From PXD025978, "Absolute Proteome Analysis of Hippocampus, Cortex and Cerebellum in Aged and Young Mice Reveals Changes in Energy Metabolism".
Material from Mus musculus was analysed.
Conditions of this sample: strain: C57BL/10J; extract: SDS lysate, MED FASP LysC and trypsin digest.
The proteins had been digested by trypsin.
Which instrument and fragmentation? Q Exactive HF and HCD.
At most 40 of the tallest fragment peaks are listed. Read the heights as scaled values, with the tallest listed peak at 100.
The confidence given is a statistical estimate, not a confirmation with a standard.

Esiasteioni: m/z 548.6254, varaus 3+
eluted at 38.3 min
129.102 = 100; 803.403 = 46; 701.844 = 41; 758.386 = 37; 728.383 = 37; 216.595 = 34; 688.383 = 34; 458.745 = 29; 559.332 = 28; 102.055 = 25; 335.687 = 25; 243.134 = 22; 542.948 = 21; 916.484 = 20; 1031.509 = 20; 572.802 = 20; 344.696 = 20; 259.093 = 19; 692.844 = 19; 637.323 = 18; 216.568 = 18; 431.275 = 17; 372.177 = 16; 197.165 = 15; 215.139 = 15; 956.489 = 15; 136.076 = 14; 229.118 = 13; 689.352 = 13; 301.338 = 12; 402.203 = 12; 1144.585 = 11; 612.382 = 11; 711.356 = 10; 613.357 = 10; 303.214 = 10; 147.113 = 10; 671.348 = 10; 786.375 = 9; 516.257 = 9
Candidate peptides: {"KLEELDLDEQQRK": "high"}
Modifications: none; Monoisotopic mass: 1642.8526 Da; Intensity explained: 84%; Backbone bonds with an ion: 12 of 12; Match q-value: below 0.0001; Taxon: Mus musculus; Observed mass: 1642.854 Da; Residues the ladder does not order: none
Ion assignments: 102.06 (E immonium), 129.10 (y(1)-H2O+), 147.11 (y(1)+), 215.14 (LE-CO internal), 229.12 (LD internal), 243.13 (LE internal), 259.09 (EE internal), 303.21 (y(2)+), 335.69 (y(5)-H2O++), 372.18 (LEE internal), 402.20 (y(6)++), 431.28 (y(3)+), 458.75 (y(7)++), 516.26 (y(8)++), 542.95 (precursor-NH3+++), 559.33 (y(4)+), 572.80 (y(9)++), 613.36 (b(5)+), 637.32 (y(10)++), 671.35 (y(5)-NH3+), 688.38 (y(5)+), 692.84 (y(11)-H2O++), 701.84 (y(11)++), 711.36 (b(6)-NH3+), 728.38 (b(6)+), 758.39 (y(12)++), 786.38 (y(6)-NH3+), 803.40 (y(6)+), 916.48 (y(7)+), 956.49 (b(8)+), 1031.51 (y(8)+), 1144.59 (y(9)+)